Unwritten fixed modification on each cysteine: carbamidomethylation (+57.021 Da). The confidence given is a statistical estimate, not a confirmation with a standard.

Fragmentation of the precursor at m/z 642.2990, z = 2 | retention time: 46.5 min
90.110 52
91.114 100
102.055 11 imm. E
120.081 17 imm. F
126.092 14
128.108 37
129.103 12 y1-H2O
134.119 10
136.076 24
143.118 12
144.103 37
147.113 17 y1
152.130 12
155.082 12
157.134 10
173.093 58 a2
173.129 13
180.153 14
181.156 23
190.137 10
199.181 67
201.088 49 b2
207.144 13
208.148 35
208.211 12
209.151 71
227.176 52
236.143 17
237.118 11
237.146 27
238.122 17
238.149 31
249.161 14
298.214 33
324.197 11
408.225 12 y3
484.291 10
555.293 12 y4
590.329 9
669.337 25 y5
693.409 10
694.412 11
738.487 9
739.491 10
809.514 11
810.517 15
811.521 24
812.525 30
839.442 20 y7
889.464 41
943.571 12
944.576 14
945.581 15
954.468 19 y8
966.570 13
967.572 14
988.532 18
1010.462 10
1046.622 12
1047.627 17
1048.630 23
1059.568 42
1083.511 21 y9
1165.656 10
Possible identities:
1) AEEDGLNFNFK | 0.99
Modified residues: none
Molecular formula: C57H82N14O20
Monoisotopic mass: 1282.5830 Da
Precursor mass error: +0.4 ppm
Matched intensity: 19%
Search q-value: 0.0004
Residues whose order the peaks leave open: A1-E2, G5-L6, N9-F10

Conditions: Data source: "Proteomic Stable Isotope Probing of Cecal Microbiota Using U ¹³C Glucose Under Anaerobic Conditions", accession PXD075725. Sample details: organism: mouse cecal microbiota; treatment: 100% U-13C glucose labelling; medium: deoxygenated M9 medium with 0.3 g/L sodium thioglycolate; setting: anaerobic incubation. Enzyme used for proteolysis: trypsin. Note that the data were acquired on Orbitrap Fusion Lumos with HCD fragmentation.